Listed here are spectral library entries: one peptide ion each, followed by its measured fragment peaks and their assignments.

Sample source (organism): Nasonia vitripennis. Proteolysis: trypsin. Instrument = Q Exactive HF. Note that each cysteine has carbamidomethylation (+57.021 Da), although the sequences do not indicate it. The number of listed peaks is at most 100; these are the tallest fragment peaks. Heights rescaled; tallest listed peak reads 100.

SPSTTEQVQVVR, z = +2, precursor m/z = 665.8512
101.0709	15	Imm-Q
102.0554	4	Imm-E
110.0712	15	?
120.0809	10	?
121.6002	3	?
129.1021	100	?
129.1130	4	Imm-R
130.0492	6	?
130.0859	6	?
136.0750	12	?
143.0811	4	?
147.0759	24	?
147.1124	21	?
157.0966	31	a2
157.1333	3	?
173.1284	4	?
175.1189	40	y1
185.0916	31	b2
186.1230	3	?
187.1438	51	?
198.1219	3	?
201.1227	4	?
215.1386	16	?
216.1343	12	?
216.1683	3	?
218.1131	5	?
226.1194	4	?
228.1329	3	?
229.0922	3	?
240.1339	3	?
244.1644	5	?
254.1118	6	b3-H2O
256.1669	4	?
258.1437	4	?
261.1548	6	?
268.1275	4	?
272.1230	6	b3
274.1854	5	y2
301.1852	4	?
315.2012	4	?
337.1501	5	?
355.1584	9	b4-H2O
373.2525	3	y3
423.2591	3	?
458.7171	3	?
461.2699	4	?
501.3093	14	y4
508.7548	3	?
529.3488	4	?
550.2877	6	?
550.7806	12	?
553.2641	4	?
555.7918	4	?
559.2958	13	?
598.8032	21	?
600.3785	10	y5
601.2734	11	?
601.3702	4	?
608.8052	4	?
609.3143	3	?
612.2806	4	?
612.7949	4	?
622.3367	6	y11++
638.8289	6	?
647.8410	4	?
648.3505	6	?
656.8455	4	precursor-H2O++
657.3418	5	precursor-NH3++
660.3428	3	?
728.4485	20	y6
783.4167	4	?
783.9216	5	?
784.4036	5	?
840.9365	13	?
857.4775	24	y7
888.4474	6	?
890.4695	25	?
956.4854	6	?
958.5231	38	y8
989.5193	12	?
1016.5078	5	?
1059.5828	23	y9
1100.5551	11	?
1117.5760	10	?
1146.6105	32	y10
ID confidence: 0.99

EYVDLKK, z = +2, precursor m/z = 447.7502
70.0658	11	?
72.0813	55	Imm-V
73.0472	6	?
74.0607	9	?
84.0449	15	Imm-E-H2O
84.0813	34	Imm-K-NH3
86.0969	41	Imm-L/I
91.0578	10	?
101.0713	13	?
102.0554	9	a1
104.0530	7	?
110.0715	9	?
120.0809	26	?
129.0656	6	?
129.1022	100	y1-H2O
130.0866	18	y1-NH3
133.0427	2	?
136.0755	17	Imm-Y
143.1170	1	?
147.1125	36	y1
149.0232	4	?
149.0447	2	?
157.0966	2	?
159.1122	7	?
165.1020	1	?
166.0610	1	?
167.0556	7	?
169.0522	2	?
169.1333	2	?
173.1281	5	?
175.1189	6	?
181.0602	2	?
185.1643	2	?
187.1068	1	?
187.1438	8	?
197.1285	2	?
198.0855	2	?
199.1802	6	?
201.1227	2	?
202.0849	1	?
212.1394	1	?
215.1017	5	?
217.1356	2	?
223.0627	5	?
225.0409	2	?
225.0982	2	?
226.0831	3	?
226.1539	2	?
227.1749	2	?
230.1492	4	?
235.1184	1	?
235.1452	2	?
242.1851	7	?
244.0743	1	?
244.1641	4	?
247.1071	28	?
257.1959	2	y2-H2O
262.0857	2	?
265.1182	22	a2
273.1780	2	?
275.1019	5	b2-H2O
275.2071	13	y2
276.1653	2	?
281.1236	2	?
293.1117	4	b2
301.6965	7	y5++
302.5031	2	?
307.1427	5	?
325.1818	4	?
340.0965	2	?
343.0140	5	?
346.1753	2	?
357.0672	5	?
357.1206	3	?
359.0268	12	?
361.0260	47	?
374.1694	6	b3-H2O
383.2285	2	y6++
388.2928	13	y3
390.2348	1	?
397.2307	2	?
401.2117	4	?
408.1905	13	?
414.2332	2	?
423.2296	2	?
431.0839	2	?
438.7521	27	?
462.7632	1	?
484.2867	2	?
485.3056	2	y4-H2O
489.1954	5	b4-H2O
503.3180	29	y4
518.2803	2	?
521.2705	7	?
536.3120	5	?
602.3862	16	y5
648.3580	2	?
652.3125	1	?
665.3661	11	?
665.4760	2	?
ID confidence: 0.99

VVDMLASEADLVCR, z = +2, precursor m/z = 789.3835
110.0713	42	?
120.0807	77	?
129.1021	91	?
130.0650	22	?
130.0863	20	?
131.1176	21	?
133.0430	8	Imm-C(cam)
136.0755	72	?
147.1125	40	?
157.0972	8	?
157.1333	7	?
158.0919	8	y1-NH3
159.0908	23	?
171.1129	8	?
171.1488	24	a2
173.1286	17	?
175.1189	53	y1
183.1488	14	?
185.0916	13	?
185.1640	14	?
187.1434	15	?
197.1283	18	?
199.1073	7	?
199.1439	21	b2
199.1801	14	?
201.1224	29	?
212.1012	7	?
215.1382	52	?
218.1497	15	?
225.1229	14	?
227.1757	8	?
229.1184	16	?
240.1327	14	?
242.1490	38	?
243.1325	70	?
246.1546	14	?
247.0740	14	?
261.1584	12	?
296.1069	8	?
302.5057	13	?
314.1702	64	b3
325.1502	15	?
360.1559	16	internal DML
365.2172	8	?
369.2128	13	?
439.2549	7	?
455.2397	13	?
459.2216	8	?
493.2751	8	?
547.3008	18	y4
609.2980	19	?
641.3093	8	?
644.3701	8	?
662.3243	17	y5
674.3780	21	?
676.3571	55	?
697.3393	7	?
709.3292	8	?
733.3622	20	y6
734.3985	16	?
745.4043	16	?
785.4296	11	?
795.3641	27	?
802.4418	8	?
806.3549	8	?
845.4101	14	b8
862.4069	22	y7
863.4530	22	?
879.3965	16	?
892.4825	17	?
915.5198	17	?
924.4007	7	?
925.4108	17	?
935.4399	15	?
940.5657	7	?
949.4371	68	y8
962.4747	17	?
970.9552	7	?
971.4545	14	?
974.4816	17	?
991.5099	20	?
1014.4670	15	?
1020.4726	100	y9
1022.4622	8	?
1028.6055	7	?
1038.4923	8	?
1045.4854	17	?
1053.4536	8	?
1053.9928	8	?
1054.4690	18	?
1062.9895	45	?
1120.5688	23	?
1124.4166	18	?
1133.5696	38	y10
1221.5917	21	?
1264.5989	13	y11
1334.6769	15	?
1379.6302	26	y12
1380.6152	16	?
1449.6393	14	?
ID confidence: 0.99

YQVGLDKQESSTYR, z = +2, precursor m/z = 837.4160
116.0707	4	?
129.1019	33	?
136.0754	67	Imm-Y
143.0817	5	?
147.1132	5	?
171.0759	5	?
175.1187	27	y1
181.0971	32	?
187.1437	100	?
213.0866	4	?
215.1388	24	?
226.1190	4	?
228.1342	4	internal QV
232.1413	4	?
244.1645	14	?
275.1014	15	b2-NH3
279.0975	5	?
292.1285	100	b2
302.5089	10	?
304.1607	13	?
348.1228	4	?
385.2067	11	internal VGLD
391.1968	12	b3
443.2986	14	?
448.2188	5	b4
544.3477	4	?
557.3639	5	?
571.3788	7	?
610.2791	12	?
613.2942	18	y5
642.3083	25	y11++
642.8188	11	?
691.8489	46	y12++
715.8427	5	?
742.3368	21	y6
743.3253	4	?
747.3621	11	y13-NH3++
747.8737	12	?
755.8831	7	y13++
756.3810	7	y13++ isotope
793.4154	4	?
819.3979	29	?
819.8852	12	?
828.4038	15	precursor-H2O++
842.8926	5	?
851.4000	36	?
870.3918	31	y7
932.4639	5	?
998.4905	35	y8
1070.5400	14	?
1113.5201	46	y9
1132.5863	21	?
1148.5281	5	?
1226.5745	15	?
1283.6224	72	y11
1285.6179	18	?
1382.6901	49	y12
1430.6670	20	?
ID confidence: 0.90

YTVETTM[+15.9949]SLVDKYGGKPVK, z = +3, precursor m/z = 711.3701
147.1125	27	y1
159.0761	16	?
169.0970	23	?
173.1281	28	?
175.1198	22	?
185.1274	11	?
192.1016	74	?
201.1227	36	?
212.1025	17	?
215.1386	16	?
226.1186	25	?
229.1172	19	?
230.0801	11	?
235.1425	30	?
237.1227	100	a2
244.1652	16	?
246.1270	20	?
247.1070	64	b2-H2O
257.1230	14	?
262.1387	12	?
265.1178	80	b2
278.1126	10	internal YGG
304.1268	11	?
343.2334	49	y3
346.1755	39	b3-H2O
366.1389	15	?
378.1646	38	?
449.1764	11	?
457.1465	14	?
564.2944	13	?
585.3686	16	y6
598.7761	12	?
613.3475	12	?
632.3323	21	?
646.3550	15	?
679.8575	28	?
686.8380	13	?
693.3416	18	?
701.3766	29	?
702.3357	61	?
720.8655	12	?
721.3661	21	?
737.9112	15	y14-CH4SO++
748.4391	18	y7
762.3851	12	?
768.3803	11	?
769.9130	27	y14++
773.3828	11	?
788.4385	38	y15-CH4SO++
789.4302	16	?
793.3914	14	?
794.3997	21	?
794.8912	17	?
803.3828	32	?
811.4227	19	y15-H2O++
820.4379	85	y15++
823.9293	50	?
824.4283	59	?
826.4165	15	?
836.4200	13	?
837.9024	13	?
839.4087	13	?
843.9431	12	?
850.4083	11	?
852.9644	31	y16-CH4SO++
853.9536	12	?
858.4182	29	?
866.4286	19	?
875.9500	20	y16-H2O++
876.4696	25	?
882.7573	10	?
884.9590	91	y16++
886.4481	18	?
888.4230	10	?
894.4427	12	?
902.4958	44	y17-CH4SO++
925.4740	13	y17-H2O++
931.4380	29	?
934.4944	97	y17++
939.4313	21	?
947.4374	11	?
951.4691	12	?
953.5120	15	?
964.9658	15	?
965.4660	26	?
967.4716	11	?
981.4606	19	?
985.0247	23	y18++
991.5486	25	y9
993.4921	11	b18++
1078.5303	12	?
1090.6317	19	y10
1091.6156	11	?
1110.4948	12	?
1147.5330	12	?
1159.5507	27	?
1181.5432	11	?
1263.6560	16	?
1264.6600	16	?
1290.7314	14	y12
ID confidence: 0.99